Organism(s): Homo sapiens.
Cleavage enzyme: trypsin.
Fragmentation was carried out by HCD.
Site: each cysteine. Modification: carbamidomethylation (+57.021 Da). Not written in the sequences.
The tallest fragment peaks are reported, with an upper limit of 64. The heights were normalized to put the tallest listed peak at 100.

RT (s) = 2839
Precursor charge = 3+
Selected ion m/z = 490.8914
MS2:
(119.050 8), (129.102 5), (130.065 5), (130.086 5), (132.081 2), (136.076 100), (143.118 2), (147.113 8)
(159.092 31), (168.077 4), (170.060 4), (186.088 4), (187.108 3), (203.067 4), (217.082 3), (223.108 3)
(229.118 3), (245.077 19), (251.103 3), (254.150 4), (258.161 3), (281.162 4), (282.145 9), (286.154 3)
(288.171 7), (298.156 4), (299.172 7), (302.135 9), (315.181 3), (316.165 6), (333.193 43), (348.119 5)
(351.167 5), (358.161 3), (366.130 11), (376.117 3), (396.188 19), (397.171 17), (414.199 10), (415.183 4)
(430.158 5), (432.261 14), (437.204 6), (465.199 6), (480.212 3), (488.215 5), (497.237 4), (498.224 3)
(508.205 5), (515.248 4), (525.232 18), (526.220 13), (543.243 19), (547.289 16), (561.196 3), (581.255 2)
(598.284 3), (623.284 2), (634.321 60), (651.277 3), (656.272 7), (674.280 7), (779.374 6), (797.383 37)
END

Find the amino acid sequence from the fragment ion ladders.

The precursor at m/z 490.8914, charge 3+, has a neutral mass of 1469.652 Da.

For the y series, read from the C-terminus and start from water plus a proton (19.018):
y1 147.113: +128.095 = K
y2 333.193: +186.080 = W
y3 432.261: +99.068 = V
y4 547.289: +115.028 = D
y5 634.321: +87.032 = S
y6 797.383: +163.062 = Y
The whole peptide (MH+) lies 673.28 above the last y ion, matching residues not identified by this step

b series, N-terminal residue first, counted from a proton (1.007):
b2 186.088: +185.081 = perhaps A + N, or G + Q (order unknown)
b3 299.172: +113.084 = L/I
b4 414.199: +115.027 = D
b5 543.243: +129.044 = E
b6 674.280: +131.037 = M

These steps get as far as {185.081}LDEMYSDVWK, leaving the gaps open. L is written for L/I.

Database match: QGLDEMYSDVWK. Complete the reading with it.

The gap of 185.081 is QG, calculated 185.080.
The peptide's calculated mass is 1469.650 Da.

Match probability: 99%
Assignments:
129.10 → y1-18
130.09 → y1-17
136.08 → imm. Y
147.11 → y1
159.09 → imm. W
168.08 → b2-18
186.09 → b2
203.07 → internal SD
217.08 → internal DE-28
223.11 → internal YS-28
229.12 → internal LD
245.08 → internal DE
251.10 → internal YS
258.16 → internal VW-28
281.16 → b3-18
282.15 → b3-17
286.15 → internal VW
299.17 → b3
302.14 → internal SDV
315.18 → y2-18
316.17 → y2-17
333.19 → y2
348.12 → internal YSD-18
358.16 → internal LDE
366.13 → internal YSD
376.12 → internal DEM
396.19 → b4-18
397.17 → b4-17
414.20 → b4
415.18 → internal GLDE
432.26 → y3
465.20 → internal YSDV
488.22 → internal SDVW
515.25 → a5
525.23 → b5-18
526.22 → b5-17
543.24 → b5
547.29 → y4
634.32 → y5
656.27 → b6-18
674.28 → b6
779.37 → y6-18
797.38 → y6